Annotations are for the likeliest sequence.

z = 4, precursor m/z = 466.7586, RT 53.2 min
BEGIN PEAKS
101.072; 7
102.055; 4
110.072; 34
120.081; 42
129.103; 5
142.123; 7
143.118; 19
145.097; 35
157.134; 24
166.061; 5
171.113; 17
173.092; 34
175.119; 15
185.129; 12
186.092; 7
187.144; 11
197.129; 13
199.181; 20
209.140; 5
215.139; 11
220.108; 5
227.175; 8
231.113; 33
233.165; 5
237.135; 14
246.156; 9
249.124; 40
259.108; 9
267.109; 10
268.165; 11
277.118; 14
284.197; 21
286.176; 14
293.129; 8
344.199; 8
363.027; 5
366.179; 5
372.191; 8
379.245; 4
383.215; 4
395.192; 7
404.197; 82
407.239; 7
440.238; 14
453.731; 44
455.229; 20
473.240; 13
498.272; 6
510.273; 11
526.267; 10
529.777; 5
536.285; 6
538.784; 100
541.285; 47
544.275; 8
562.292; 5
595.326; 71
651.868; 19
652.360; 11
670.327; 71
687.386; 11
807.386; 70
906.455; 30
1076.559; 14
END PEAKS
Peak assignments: 175.119 [y1 +R], 246.156 [y2 +A], 383.215 [y3 +H], 440.238 [y4 +G], 541.285 [y5 +T], 670.327 [y6 +E], 807.386 [y7 +H], 404.197 [y7^2], 906.455 [y8 +V], 453.731 [y8^2], 510.273 [y9^2 +I], 1076.559 [y10 +G], 538.784 [y10^2], 595.326 [y11^2 +L], 651.868 [y12^2 +L], 687.386 [y13^2 +A], 277.118 [b2 +EF], 562.292 [b5 +LTA], 395.192 [y7-H2O^2], 529.777 [y10-H2O^2], 259.108 [b2-H2O], 372.191 [b3-H2O], 473.240 [b4-H2O], 544.275 [b5-H2O], 102.055 [a1], 249.124 [a2], 143.118 [int LG-CO], 145.097 [int TA-CO], 157.134 [int AL-CO], 171.113 [int LG], 173.092 [int TA], 185.129 [int AL], 187.144 [int LT-CO], 197.129 [int LT-H2O], 199.181 [int LL-CO], 209.140 [int VH-CO], 215.139 [int LT], 227.175 [int LL], 237.135 [int VH], 267.109 [int HE], 268.165 [int LTA-H2O], 284.197 [int LLG], 286.176 [int LTA], 366.179 [int VHE], 407.239 [int GIVH], 110.072 [immonium H], 120.081 [immonium F]
Candidate: EFLTALLGIVHETGHAR 99%
PTMs: none
Monoisotopic mass: 1863.0003 Da
Precursor mass error: +2.7 ppm
Matched intensity: 88%
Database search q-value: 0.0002
Precursor neutral mass: 1863.005 Da
Order not fixed by the main ion series: E1-F2, L3-T4

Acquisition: Protein cleavage by trypsin. The peptides were measured on Q Exactive.